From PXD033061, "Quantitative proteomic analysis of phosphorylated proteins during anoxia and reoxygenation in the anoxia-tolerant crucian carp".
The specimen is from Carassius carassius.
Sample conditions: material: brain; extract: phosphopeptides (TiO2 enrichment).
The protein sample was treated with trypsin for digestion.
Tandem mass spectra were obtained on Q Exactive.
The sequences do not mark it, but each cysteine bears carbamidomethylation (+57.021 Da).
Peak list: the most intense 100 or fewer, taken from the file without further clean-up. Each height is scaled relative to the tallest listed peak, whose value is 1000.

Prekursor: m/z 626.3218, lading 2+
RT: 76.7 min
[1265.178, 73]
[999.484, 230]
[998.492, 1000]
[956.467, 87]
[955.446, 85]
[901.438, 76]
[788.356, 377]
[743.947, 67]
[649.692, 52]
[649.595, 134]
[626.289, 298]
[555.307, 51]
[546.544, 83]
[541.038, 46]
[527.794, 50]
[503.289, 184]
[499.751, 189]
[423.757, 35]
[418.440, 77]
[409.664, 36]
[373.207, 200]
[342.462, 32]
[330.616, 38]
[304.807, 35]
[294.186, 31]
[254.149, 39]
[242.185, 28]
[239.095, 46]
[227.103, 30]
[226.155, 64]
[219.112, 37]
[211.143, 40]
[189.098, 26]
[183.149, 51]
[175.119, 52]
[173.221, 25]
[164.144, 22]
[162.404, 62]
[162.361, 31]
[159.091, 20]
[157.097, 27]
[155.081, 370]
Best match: GPVPLWNDPEK (very strong, 99%)
Modifications: none
Theoretical neutral mass: 1250.6295 Da
Mass error: -0.4 ppm
Bond coverage: 5 of 10
Protein: Uncharacterized protein LOC113059860 isoform X1 (LOC113059860, A0A6P6LI60)
Protein positions: 1080-1090
Annotated peaks:
b2+: 155.08
imm. W: 159.09
internal PL-CO: 183.15
internal PL: 211.14
a3+: 226.16
internal PE: 227.10
b3+: 254.15
y3+: 373.21
y8++: 499.75
internal PLWND: 626.29
y6+: 788.36
y7+: 901.44
y8+: 998.49